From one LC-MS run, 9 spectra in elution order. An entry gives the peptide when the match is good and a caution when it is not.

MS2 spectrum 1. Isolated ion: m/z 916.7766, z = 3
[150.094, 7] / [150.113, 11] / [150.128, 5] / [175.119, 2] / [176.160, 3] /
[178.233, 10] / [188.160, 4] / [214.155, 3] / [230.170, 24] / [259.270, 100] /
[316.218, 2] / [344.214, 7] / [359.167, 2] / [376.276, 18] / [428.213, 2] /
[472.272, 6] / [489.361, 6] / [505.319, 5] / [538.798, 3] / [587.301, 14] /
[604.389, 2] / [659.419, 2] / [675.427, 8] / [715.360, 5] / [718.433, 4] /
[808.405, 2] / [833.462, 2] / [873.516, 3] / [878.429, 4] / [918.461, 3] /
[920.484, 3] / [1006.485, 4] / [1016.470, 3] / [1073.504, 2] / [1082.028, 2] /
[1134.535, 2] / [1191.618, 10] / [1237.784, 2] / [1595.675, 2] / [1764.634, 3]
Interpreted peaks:
- y1, 376.276
- y2, 505.319
- y3, 604.389
- y4, 718.433
- y5, 833.462
- y6, 920.484
- y7 2+, 538.798
- y8, 1191.618
- b1, 344.214
- b2, 472.272
- b3, 587.301
- b4, 715.360
- b5, 878.429
- b6, 1006.485
- b7, 1134.535
- a1, 316.218
- internal-DRS, 359.167
- tag ion, 230.170
Possible sequences:
  [TMT6plex]-NQN[Deamidated]QYQQPNPDDRSDNVEK[TMT6plex] 98%
Theoretical neutral mass: 2747.3153 Da | Intensity explained: 39% | Bond coverage: 15 of 18 | Taxon: Bacillus subtilis

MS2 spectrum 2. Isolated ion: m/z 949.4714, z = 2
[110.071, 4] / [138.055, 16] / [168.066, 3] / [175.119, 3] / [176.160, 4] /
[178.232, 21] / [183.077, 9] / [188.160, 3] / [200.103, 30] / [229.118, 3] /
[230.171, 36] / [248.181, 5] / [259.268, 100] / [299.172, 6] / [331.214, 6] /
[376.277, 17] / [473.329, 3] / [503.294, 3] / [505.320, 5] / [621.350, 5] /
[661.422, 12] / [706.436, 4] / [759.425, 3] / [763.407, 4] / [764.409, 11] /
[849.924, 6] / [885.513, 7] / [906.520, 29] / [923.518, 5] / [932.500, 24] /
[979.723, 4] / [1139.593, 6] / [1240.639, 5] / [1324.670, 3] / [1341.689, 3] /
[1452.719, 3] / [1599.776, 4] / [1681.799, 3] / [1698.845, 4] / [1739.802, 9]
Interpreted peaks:
- y1, 376.277
- y2, 505.320
- y3, 661.422
- y5, 923.518
- y7, 1139.593
- y8, 1240.639
- y9, 1341.689
- y11, 1599.776
- y12, 1698.845
- y12 2+, 849.924
- b2, 200.103
- b3, 299.172
- y4-NH3, 759.425
- y9-NH3, 1324.670
- y10-H2O, 1452.719
- b2-NH3, 183.077
- tag ion, 230.171
Possible sequences:
  AQVEETTSEFDREK[TMT6plex] 99%
Theoretical neutral mass: 1896.9268 Da | Intensity explained: 37% | Bond coverage: 9 of 13 | Taxon: Bacillus subtilis

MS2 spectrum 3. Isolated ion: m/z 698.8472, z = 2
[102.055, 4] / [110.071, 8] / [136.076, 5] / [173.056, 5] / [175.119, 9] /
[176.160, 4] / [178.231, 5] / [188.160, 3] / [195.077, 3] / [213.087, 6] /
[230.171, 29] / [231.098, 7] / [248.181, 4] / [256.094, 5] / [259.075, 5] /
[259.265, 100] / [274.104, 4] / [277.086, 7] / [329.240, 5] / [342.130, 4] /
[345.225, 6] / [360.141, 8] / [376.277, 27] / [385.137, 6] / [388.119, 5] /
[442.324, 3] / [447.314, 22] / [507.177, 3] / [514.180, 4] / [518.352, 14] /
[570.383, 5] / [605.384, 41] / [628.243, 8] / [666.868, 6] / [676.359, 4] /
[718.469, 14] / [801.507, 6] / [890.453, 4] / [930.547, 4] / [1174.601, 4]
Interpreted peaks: none
Possible sequences: no reliable match

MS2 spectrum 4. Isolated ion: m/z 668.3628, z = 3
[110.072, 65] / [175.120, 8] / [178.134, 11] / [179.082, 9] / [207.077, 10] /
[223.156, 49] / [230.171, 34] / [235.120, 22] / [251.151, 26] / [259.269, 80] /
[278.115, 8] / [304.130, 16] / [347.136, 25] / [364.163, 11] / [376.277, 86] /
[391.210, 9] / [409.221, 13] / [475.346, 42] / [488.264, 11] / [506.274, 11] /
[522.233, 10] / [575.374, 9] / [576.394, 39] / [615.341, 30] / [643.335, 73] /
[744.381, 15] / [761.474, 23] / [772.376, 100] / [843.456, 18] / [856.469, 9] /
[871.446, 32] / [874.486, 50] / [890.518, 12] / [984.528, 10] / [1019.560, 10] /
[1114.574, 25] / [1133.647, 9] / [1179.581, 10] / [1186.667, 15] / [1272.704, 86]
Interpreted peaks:
- y1, 376.277
- y2, 475.346
- y3, 576.394
- y5, 761.474
- y6, 890.518
- y7, 1019.560
- b2, 251.151
- b4, 409.221
- b5, 506.274
- b6, 643.335
- b7, 772.376
- b8, 871.446
- b9, 984.528
- b4-H2O, 391.210
- b5-H2O, 488.264
- a2, 223.156
- a6, 615.341
- a7, 744.381
- a8, 843.456
- internal-PH, 235.120
- internal-PHE, 364.163
- H immonium, 110.072
- tag ion, 230.171
Possible sequences:
  HIGTPHEVLEEGQTVK[TMT6plex] 99%
Theoretical neutral mass: 2002.0686 Da | Intensity explained: 65% | Bond coverage: 12 of 15 | Taxon: Bacillus subtilis

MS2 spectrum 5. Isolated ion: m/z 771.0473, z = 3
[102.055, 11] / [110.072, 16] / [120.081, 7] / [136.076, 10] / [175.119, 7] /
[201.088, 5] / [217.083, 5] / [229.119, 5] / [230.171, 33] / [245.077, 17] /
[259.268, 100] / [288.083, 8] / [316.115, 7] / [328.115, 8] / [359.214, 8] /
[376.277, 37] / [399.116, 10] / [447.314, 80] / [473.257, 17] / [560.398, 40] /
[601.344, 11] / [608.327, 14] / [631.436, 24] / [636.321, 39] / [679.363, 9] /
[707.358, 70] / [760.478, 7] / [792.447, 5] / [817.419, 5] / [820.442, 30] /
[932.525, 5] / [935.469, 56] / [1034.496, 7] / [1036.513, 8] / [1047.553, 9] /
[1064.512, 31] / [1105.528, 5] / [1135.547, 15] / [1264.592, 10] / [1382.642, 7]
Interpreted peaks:
- y1, 376.277
- y2, 447.314
- y3, 560.398
- y4, 631.436
- y5, 760.478
- y7, 932.525
- y8, 1047.553
- b1, 359.214
- b2, 473.257
- b3, 636.321
- b4, 707.358
- b5, 820.442
- b6, 935.469
- b7, 1064.512
- b8, 1135.547
- b9, 1264.592
- a3, 608.327
- a4, 679.363
- a5, 792.447
- a7, 1036.513
- internal-EA, 201.088
- internal-DE-CO, 217.083
- internal-ID, 229.119
- internal-DE, 245.077
- internal-N[Deamidated]GD, 288.083
- internal-DEA, 316.115
- E immonium, 102.055
- Y immonium, 136.076
- tag ion, 230.171
Possible sequences:
  [TMT6plex]-ENYAIDEAEN[Deamidated]GDEAIAK[TMT6plex] 90%
Theoretical neutral mass: 2310.1269 Da | Intensity explained: 77% | Bond coverage: 15 of 16 | Taxon: Bacillus subtilis

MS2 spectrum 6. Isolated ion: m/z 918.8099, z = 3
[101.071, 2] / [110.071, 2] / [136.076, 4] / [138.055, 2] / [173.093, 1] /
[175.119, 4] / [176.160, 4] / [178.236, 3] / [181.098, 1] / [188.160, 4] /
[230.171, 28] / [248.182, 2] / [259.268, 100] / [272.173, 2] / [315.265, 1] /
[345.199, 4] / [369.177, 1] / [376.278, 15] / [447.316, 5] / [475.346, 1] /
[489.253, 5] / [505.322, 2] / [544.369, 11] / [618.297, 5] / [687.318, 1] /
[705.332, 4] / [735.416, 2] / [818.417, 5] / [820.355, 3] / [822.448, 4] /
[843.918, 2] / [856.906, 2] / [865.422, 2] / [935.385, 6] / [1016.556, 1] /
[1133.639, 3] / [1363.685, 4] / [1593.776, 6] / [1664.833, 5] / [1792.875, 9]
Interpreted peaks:
- y1, 376.278
- y2, 505.322
- y4, 735.416
- y5, 822.448
- y8, 1133.639
- b1, 345.199
- b4, 618.297
- b5, 705.332
- b6, 818.417
- b8, 1016.556
- b5-H2O, 687.318
- tag ion, 230.171
Possible sequences:
  [TMT6plex]-N[Deamidated]GTDSLVVAGTTGESPTLSTEEK[TMT6plex] isolated at M+2 85%
Theoretical neutral mass: 2751.4068 Da | Intensity explained: 28% | Bond coverage: 10 of 22 | Taxon: Bacillus subtilis

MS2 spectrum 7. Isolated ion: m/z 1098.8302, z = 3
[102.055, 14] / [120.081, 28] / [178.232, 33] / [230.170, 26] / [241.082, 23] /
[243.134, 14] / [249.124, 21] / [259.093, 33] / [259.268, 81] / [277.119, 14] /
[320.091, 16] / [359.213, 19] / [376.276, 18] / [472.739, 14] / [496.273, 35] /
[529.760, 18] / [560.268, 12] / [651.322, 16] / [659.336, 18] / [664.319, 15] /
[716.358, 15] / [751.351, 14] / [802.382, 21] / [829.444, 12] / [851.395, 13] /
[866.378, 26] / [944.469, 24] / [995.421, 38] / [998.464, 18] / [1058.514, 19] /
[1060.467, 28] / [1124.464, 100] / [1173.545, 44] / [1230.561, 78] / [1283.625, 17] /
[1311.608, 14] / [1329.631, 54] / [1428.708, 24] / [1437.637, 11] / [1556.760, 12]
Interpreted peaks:
- b1, 359.213
- b2, 496.273
- b3, 659.336
- b4, 716.358
- b5, 829.444
- b6, 944.469
- b6 2+, 472.739
- b7, 1058.514
- b7 2+, 529.760
- b8, 1173.545
- b9, 1230.561
- b10, 1329.631
- b11, 1428.708
- b12, 1556.760
- y2-H2O, 259.093
- b16-NH3 2+, 998.464
- internal-EL, 243.134
- internal-EF-CO, 249.124
- internal-EF, 277.119
- E immonium, 102.055
- F immonium, 120.081
- tag ion, 230.170
Possible sequences:
  [TMT6plex]-EHYGLDNN[Deamidated]GVVQQQAEETQEELEFEE 90%
Theoretical neutral mass: 3293.4687 Da | Intensity explained: 53% | Bond coverage: 12 of 25 | Taxon: Bacillus subtilis

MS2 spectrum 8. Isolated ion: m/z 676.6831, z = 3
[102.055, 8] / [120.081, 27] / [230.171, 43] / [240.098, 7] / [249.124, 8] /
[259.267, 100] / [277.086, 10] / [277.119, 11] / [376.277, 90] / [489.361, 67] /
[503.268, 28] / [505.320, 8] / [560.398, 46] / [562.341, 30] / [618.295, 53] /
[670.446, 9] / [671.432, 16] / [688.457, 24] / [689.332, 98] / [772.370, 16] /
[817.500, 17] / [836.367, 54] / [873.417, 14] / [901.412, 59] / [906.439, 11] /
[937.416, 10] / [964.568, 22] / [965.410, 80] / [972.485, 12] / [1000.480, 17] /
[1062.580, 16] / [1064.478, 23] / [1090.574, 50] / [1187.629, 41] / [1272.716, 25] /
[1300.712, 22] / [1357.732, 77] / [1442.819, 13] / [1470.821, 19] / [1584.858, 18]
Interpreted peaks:
- y1, 376.277
- y2, 489.361
- y3, 560.398
- y4, 688.457
- y5, 817.500
- y6, 964.568
- b3, 503.268
- b4, 618.295
- b5, 689.332
- b6, 836.367
- b7, 965.410
- b8, 1064.478
- y4-H2O, 670.446
- y4-NH3, 671.432
- b6-CH4SO, 772.370
- b7-CH4SO, 901.412
- b8-CH4SO, 1000.480
- a7, 937.416
- internal-FE-CO, 249.124
- internal-M[Oxidation]E, 277.086
- internal-FE, 277.119
- E immonium, 102.055
- F immonium, 120.081
- tag ion, 230.171
Possible sequences:
  [TMT6plex]-TGN[Deamidated]DAM[Oxidation]EVFEQALK[TMT6plex] 95%
Theoretical neutral mass: 2027.0287 Da | Intensity explained: 64% | Bond coverage: 11 of 13 | Taxon: Bacillus subtilis

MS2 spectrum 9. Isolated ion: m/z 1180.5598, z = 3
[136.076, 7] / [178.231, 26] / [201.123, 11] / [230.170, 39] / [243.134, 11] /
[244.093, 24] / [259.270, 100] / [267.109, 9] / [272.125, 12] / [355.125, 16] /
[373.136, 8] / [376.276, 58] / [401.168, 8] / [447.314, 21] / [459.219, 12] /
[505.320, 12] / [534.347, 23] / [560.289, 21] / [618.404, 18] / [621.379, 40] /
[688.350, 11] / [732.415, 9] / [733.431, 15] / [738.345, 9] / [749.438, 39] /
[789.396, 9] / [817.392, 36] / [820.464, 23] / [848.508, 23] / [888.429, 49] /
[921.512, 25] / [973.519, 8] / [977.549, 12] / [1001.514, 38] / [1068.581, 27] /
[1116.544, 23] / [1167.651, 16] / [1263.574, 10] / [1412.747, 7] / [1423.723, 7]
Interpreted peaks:
- y1, 376.276
- y2, 505.320
- y3, 618.404
- y4, 733.431
- y5, 820.464
- y6, 921.512
- y7, 1068.581
- y8, 1167.651
- y11, 1412.747
- b4, 560.289
- b5, 688.350
- b6, 817.392
- b7, 888.429
- b8, 1001.514
- b9, 1116.544
- b10, 1263.574
- a6, 789.396
- a8, 973.519
- internal-LS, 201.123
- internal-LE, 243.134
- internal-DQ, 244.093
- internal-DQE-H2O, 355.125
- internal-DQE, 373.136
- Y immonium, 136.076
- tag ion, 230.170
Possible sequences:
  [TMT6plex]-AGSDQEAIDM[Oxidation]AN[Deamidated]DTEYGLSSAVFTSN[Deamidated]LEK[TMT6plex] 45%
  [TMT6plex]-AGSDQEAIDM[Oxidation]ANDTEYGLSSAVFTSN[Deamidated]LEK[TMT6plex] isolated at M+1 35%
  [TMT6plex]-AGSDQEAIDM[Oxidation]ANDTEYGLSSAVFTSDLEK[TMT6plex] isolated at M+1 10%
Taxon: Bacillus subtilis

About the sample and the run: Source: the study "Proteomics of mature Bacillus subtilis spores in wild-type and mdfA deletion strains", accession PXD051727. The sample was taken from Bacillus subtilis PY79. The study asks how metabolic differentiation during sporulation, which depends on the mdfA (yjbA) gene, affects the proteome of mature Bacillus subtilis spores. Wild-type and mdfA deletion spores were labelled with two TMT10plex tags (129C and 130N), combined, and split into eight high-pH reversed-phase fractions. Experimental condition: strain: PY79; material: mature spores; extract: high pH reversed-phase peptide fraction; fraction: 1. Digest: trypsin. Instrument used: Orbitrap Fusion.